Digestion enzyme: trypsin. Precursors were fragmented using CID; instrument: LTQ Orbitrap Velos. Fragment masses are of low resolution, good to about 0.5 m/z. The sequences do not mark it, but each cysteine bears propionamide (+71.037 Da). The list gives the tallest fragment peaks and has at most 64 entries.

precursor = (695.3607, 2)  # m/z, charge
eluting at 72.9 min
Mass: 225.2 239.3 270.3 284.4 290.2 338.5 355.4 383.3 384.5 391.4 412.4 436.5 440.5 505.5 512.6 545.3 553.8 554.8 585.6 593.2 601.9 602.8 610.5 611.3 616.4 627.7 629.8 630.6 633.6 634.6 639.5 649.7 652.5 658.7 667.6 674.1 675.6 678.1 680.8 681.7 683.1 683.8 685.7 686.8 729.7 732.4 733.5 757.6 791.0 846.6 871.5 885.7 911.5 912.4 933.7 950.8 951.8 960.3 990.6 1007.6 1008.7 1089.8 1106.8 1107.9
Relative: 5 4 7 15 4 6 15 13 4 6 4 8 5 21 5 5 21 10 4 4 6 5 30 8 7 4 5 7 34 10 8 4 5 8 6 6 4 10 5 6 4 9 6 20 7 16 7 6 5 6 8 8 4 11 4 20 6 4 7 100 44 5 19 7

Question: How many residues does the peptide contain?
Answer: Residues: 12.

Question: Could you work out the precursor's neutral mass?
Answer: 1388.707 Da, the result of (m/z minus 1.00728) times 2.

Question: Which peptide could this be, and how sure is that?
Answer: LGLVGW[Dioxidation]VQNTDR
Probability: 0.90
Runners-up: none

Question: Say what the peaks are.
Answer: 1007.6 [y8]; 1008.7 [y8+i]; 633.6 [y5]; 610.5 [y10^2]; 505.5 [y4]; 950.8 [y7]; 686.8 [parent-H2O^2]; 1106.8 [y9]; 732.4 [y6]; 355.4 [a4]; 284.4 [b3]; 383.3 [b4]; 634.6 [y5+i]; 885.7 [b8]; 658.7 [b6]; 729.7 [a7]; 733.5 [y6+i]; 990.6 [y8-NH3]; 616.4 [y5-NH3]; 1107.9 [y9+i]; 757.6 [b7]; 391.4 [y3]; 951.8 [y7+i]; 440.5 [b5]; 290.2 [y2]; 933.7 [y7-NH3]; 384.5 [b4+i]

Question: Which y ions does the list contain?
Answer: y2, y3, y4, y5, y6, y7, y8, y9 and y10.

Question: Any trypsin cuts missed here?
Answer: No missed sites.

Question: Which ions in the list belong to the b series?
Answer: b3, b4, b5, b6, b7 and b8.

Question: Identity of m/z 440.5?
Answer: m/z: 440.5 | Ion: b5 | Description: the first 5 residues (LGLVG), charge 1+